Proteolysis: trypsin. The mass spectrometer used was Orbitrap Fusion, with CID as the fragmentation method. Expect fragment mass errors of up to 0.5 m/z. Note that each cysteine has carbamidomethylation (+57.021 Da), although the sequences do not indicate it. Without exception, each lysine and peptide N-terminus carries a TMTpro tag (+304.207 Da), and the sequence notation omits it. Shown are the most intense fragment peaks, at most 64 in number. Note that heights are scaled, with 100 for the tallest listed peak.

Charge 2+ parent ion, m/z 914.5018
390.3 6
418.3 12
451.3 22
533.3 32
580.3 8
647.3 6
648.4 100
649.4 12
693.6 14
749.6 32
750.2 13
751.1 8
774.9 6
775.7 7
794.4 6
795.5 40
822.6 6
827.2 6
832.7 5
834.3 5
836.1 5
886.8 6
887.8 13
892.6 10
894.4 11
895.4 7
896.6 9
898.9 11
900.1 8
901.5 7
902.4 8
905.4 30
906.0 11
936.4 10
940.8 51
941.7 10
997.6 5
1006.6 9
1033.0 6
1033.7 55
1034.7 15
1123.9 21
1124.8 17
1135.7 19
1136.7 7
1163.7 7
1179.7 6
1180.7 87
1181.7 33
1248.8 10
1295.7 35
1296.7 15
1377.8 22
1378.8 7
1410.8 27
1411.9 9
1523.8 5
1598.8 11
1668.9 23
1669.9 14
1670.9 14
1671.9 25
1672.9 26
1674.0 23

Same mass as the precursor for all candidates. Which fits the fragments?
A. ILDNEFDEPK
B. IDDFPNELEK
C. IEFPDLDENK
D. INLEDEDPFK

Result: B, IDDFPNELEK. Tally of matched b and y ions: 5 for A, 18 for B, 5 for C and 7 for D.

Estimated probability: 0.99
Fragment ions: 390.3 a1, 418.3 b1, 451.3 y1, 533.3 b2, 580.3 y2, 648.4 b3, 649.4 b3 isotope, 693.6 y3, 795.5 b4, 822.6 y4, 892.6 b5, 905.4 prec-18^2, 1006.6 b6, 1033.7 y6, 1034.7 y6 isotope, 1135.7 b7, 1136.7 b7 isotope, 1163.7 y7-17, 1180.7 y7, 1181.7 y7 isotope, 1248.8 b8, 1295.7 y8, 1296.7 y8 isotope, 1377.8 b9, 1378.8 b9 isotope, 1410.8 y9, 1411.9 y9 isotope